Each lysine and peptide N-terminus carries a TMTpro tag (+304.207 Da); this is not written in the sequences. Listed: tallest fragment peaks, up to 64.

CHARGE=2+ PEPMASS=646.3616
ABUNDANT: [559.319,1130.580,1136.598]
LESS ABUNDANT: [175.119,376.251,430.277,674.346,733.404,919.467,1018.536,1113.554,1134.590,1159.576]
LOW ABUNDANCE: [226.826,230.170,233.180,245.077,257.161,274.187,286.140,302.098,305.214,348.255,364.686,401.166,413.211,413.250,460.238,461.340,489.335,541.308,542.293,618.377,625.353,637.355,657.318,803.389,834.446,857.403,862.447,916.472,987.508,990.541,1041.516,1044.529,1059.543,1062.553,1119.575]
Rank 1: AIEDEGVVR (99%)
Mods: only the fixed ones
Bond coverage: 8 of 8
Protein match: PilZ domain-containing protein (Bd0760, Q6MPT1)
Residues the ladder does not order: none
Ion assignments: 175.119: y1, 274.187: y2, 430.277: y4, 559.319: y5, 674.346: y6, 803.389: y7, 916.472: y8, 376.251: b1, 489.335: b2, 618.377: b3, 733.404: b4, 862.447: b5, 919.467: b6, 1018.536: b7, 257.161: y2-NH3, 413.250: y4-NH3, 541.308: y5-H2O, 542.293: y5-NH3, 657.318: y6-NH3, 348.255: a1, 461.340: a2, 834.446: a5, 990.541: a7, 637.355: prec-H2O 2+, 245.077: int. ED, 286.140: int. EGV, 302.098: int. DEG, 401.166: int. DEGV, 305.214: tag ion

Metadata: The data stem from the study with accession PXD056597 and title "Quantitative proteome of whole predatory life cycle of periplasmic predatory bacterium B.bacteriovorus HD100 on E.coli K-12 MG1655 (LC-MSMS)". Biological source: Bdellovibrio bacteriovorus HD100. Sample details: strain: HD100 and K-12 MG1655; material: cell pellet; genotype: wild type; medium: Ca/HEPES buffer. Peptides were produced with trypsin as the protease. Source instrument: Orbitrap Fusion Lumos.